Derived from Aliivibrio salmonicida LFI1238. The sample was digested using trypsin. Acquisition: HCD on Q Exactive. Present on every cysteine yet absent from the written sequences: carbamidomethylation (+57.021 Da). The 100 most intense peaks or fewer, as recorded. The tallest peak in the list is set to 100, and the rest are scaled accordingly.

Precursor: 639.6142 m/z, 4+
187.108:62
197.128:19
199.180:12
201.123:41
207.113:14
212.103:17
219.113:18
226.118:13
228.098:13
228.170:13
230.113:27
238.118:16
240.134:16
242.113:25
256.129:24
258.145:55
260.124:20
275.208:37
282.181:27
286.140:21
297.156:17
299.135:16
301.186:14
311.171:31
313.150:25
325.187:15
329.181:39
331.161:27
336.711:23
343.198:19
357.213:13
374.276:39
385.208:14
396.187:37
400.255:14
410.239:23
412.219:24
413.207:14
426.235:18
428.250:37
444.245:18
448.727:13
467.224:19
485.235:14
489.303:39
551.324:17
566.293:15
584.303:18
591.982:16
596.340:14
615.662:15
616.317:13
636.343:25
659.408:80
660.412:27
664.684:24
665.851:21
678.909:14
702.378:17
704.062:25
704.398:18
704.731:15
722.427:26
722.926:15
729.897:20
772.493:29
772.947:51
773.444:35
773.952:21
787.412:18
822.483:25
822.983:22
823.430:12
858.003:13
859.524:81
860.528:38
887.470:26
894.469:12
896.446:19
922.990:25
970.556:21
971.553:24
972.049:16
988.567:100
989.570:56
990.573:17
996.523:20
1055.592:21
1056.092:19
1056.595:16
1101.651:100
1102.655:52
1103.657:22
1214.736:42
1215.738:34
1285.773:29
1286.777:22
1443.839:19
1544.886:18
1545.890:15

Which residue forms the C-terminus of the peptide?
That is lysine (K).

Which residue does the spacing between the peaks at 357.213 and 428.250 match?
The match is alanine (A): gap 71.037, residue mass 71.037.

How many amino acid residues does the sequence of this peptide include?
The peptide has 27 residues.

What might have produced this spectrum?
{"VSLGAPASGTAVTSAALLESLGIDVKK": "99%"}

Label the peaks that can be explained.
275.208: y2+ +KK; 374.276: y3+ +V; 489.303: y4+ +D; 659.408: y6+ +GI; 772.493: y7+ +L; 859.524: y8+ +S; 988.567: y9+ +E; 1101.651: y10+ +L; 551.324: y10++; 1214.736: y11+ +L; 1285.773: y12+ +A; 678.909: y13++ +A; 1443.839: y14+ +S; 722.427: y14++; 1544.886: y15+ +T; 772.947: y15++; 822.483: y16++ +V; 858.003: y17++ +A; 187.108: b2+ +VS; 357.213: b4+ +LG; 428.250: b5+ +A; 596.340: b7+ +PA; 970.556: y9-H2O+; 1055.592: y22-H2O++; 282.181: b3-H2O+; 410.239: b5-H2O+; 823.430: b10-H2O+; 894.469: b11-H2O+; 400.255: a5+; 201.123: internal-SL; 212.103: internal-GTA-H2O; 226.118: internal-GAP; 228.170: internal-VK; 230.113: internal-GTA; 238.118: internal-PAS-H2O; 240.134: internal-APA; 242.113: internal-TSA-H2O; 256.129: internal-PAS; 258.145: internal-SLG; 260.124: internal-TSA; 286.140: internal-GID; 297.156: internal-GAPA; 313.150: internal-PASG; 329.181: internal-SLGA; 331.161: internal-TSAA; 343.198: internal-DVK; 385.208: internal-GIDV; 485.235: internal-PASGTA; 660.412: y6+ M+1; 722.926: y14++ M+1; 773.444: y15++ M+1; 773.952: y15++ M+2; 822.983: y16++ M+1; 860.528: y8+ M+1; 971.553: y9-H2O+ M+1; 989.570: y9+ M+1; 990.573: y9+ M+2; 1056.092: y22-H2O++ M+1; 1056.595: y22-H2O++ M+2; 1102.655: y10+ M+1; 1103.657: y10+ M+2; 1215.738: y11+ M+1; 1286.777: y12+ M+1; 1545.890: y15+ M+1